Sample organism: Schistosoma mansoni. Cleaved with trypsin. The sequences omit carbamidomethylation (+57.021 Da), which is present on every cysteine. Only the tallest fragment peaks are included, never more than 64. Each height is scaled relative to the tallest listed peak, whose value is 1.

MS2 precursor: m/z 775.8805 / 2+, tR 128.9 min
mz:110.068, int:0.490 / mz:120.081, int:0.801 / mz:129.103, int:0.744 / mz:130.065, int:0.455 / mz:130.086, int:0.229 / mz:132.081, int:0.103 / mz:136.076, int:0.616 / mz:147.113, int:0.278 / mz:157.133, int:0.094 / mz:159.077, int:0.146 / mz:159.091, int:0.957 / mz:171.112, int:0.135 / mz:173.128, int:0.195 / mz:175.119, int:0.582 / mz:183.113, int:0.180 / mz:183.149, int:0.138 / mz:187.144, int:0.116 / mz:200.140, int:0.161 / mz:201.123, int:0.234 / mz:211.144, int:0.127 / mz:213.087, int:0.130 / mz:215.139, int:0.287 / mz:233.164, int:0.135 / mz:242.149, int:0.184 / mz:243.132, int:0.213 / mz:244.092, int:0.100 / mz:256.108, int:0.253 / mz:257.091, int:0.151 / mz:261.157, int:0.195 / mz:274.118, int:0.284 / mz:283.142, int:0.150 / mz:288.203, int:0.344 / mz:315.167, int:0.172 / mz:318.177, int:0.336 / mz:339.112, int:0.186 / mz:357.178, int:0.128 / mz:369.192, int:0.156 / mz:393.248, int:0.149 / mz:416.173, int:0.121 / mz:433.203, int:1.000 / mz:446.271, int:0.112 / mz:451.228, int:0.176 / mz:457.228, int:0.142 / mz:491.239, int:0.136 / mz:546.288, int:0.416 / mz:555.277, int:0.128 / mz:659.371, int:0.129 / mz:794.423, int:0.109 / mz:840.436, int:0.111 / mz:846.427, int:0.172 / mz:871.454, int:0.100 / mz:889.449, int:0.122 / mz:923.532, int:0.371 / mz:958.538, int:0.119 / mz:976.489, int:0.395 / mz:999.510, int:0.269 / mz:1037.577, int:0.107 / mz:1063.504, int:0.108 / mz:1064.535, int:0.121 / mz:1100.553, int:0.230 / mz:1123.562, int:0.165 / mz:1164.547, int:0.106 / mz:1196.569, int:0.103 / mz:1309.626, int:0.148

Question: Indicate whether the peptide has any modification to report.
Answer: No modifications to list.

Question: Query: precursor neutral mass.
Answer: That works out to 1549.746 Da: (m/z − 1.00728) × 2.

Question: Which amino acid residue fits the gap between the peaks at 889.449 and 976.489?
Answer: The observed gap, 87.040, agrees with the residue mass of serine (S), 87.032.

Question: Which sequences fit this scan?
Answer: {"IENAFSMNLQDLR": "strong"}

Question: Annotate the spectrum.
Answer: 120.08 [F immonium], 175.12 [y1], 215.14 [a2], 243.13 [b2], 288.20 [y2], 357.18 [b3], 871.45 [y7-H2O], 889.45 [y7], 976.49 [y8], 1123.56 [y9]